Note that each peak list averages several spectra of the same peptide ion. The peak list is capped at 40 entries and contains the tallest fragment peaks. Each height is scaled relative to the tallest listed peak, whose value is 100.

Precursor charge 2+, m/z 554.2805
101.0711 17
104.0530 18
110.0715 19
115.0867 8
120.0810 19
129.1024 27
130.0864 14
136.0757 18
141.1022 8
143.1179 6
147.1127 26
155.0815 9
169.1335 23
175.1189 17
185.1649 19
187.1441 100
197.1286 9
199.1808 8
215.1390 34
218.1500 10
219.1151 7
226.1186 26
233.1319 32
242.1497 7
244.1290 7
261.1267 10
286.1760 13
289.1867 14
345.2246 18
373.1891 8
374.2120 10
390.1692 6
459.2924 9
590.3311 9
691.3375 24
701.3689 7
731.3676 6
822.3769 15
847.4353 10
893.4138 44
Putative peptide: M[+15.9949]LEQMGIAAK
Assignment confidence: 0.99
Modified residues: oxidation on M1; Chemical formula: C46H82N12O15S2; Monoisotopic mass: 1106.5464 Da; Explained intensity: 34%; Source protein: Gamma-glutamyl phosphate reductase (proA, P07004); Protein's organism: Escherichia coli
What each peak is:
101.07  Q immonium
104.05  M immonium
129.10  y1-H2O
130.09  y1-NH3
147.11  y1
197.13  b2-CH4SO
218.15  y2
233.13  a2
242.15  int GIA
261.13  b2
289.19  y3
373.19  int MGIA
390.17  b3
459.29  y5
590.33  y6
701.37  y7-NH3
847.44  y8

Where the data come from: Species of origin: Escherichia coli. Fragmented by HCD.